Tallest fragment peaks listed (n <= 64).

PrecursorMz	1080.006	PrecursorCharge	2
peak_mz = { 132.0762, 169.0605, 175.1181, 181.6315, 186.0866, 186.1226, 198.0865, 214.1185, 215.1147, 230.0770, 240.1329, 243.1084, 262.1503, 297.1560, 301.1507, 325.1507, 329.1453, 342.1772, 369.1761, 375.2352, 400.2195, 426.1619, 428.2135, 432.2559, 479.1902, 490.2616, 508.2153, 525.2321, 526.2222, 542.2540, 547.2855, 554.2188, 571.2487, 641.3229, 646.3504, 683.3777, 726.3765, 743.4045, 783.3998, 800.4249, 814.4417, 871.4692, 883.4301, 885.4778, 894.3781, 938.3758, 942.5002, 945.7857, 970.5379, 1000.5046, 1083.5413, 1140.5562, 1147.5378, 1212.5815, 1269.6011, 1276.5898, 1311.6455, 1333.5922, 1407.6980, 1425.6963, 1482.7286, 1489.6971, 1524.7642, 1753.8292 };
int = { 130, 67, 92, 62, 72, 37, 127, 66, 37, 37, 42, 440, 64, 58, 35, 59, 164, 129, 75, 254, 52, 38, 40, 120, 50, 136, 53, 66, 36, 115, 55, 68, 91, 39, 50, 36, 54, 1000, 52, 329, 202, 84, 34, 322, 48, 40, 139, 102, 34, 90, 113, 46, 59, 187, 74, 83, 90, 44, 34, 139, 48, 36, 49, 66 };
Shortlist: {"(cam)-GQVGGDVNVEM(ox)DAAPGVDLSR": "70%", "anything else": "30%"}
Measured neutral mass: 2157.997 Da
Peak annotations: 743.4045 is y7; 243.1084 is b2; 885.4778 is y9; 375.2352 is y3; 814.4417 is y8; 1212.5815 is y12-CH4SO; 329.1453 is internal DVN; 1425.6963 is y14-CH4SO; 490.2616 is y4; 342.1772 is b3; 1083.5413 is y11-CH4SO; 175.1181 is y1; 571.2487 is b6; 1000.5046 is y10; 1311.6455 is y13-CH4SO; 1276.5898 is y12; 369.1761 is internal PGVD; 554.2188 is b6-NH3; 214.1185 is internal VN; 1753.8292 is y18-CH4SO; 262.1503 is y2; 1147.5378 is y11; 325.1507 is b3-NH3; 297.1560 is internal AAPG; 726.3765 is y7-NH3; 646.3504 is y6; 1524.7642 is y15-CH4SO; 240.1329 is internal AAP; 428.2135 is internal DVNV; 230.0770 is internal GGD; 215.1147 is a2; 186.1226 is internal VN-CO; 1489.6971 is y14; 883.4301 is b9

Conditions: This one is from Mus musculus. Sample details: material: keratinocytes; genotype: Cre-inducible TurboID-MAP3K1 transgenic. Enzymatic digestion was performed using trypsin. How were the spectra acquired? On Orbitrap Eclipse, using HCD.